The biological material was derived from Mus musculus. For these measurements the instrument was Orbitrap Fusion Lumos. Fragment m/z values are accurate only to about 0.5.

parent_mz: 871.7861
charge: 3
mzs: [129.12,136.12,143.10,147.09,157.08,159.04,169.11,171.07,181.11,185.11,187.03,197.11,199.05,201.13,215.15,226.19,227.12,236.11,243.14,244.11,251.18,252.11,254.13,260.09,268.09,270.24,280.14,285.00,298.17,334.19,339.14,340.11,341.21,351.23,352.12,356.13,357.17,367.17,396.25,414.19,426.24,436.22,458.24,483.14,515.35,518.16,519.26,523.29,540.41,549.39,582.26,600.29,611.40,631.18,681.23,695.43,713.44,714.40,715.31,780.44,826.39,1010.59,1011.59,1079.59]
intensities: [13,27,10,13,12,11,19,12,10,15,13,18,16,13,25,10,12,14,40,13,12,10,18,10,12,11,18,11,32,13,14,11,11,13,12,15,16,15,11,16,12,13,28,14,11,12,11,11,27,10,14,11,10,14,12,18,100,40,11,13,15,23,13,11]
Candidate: unassigned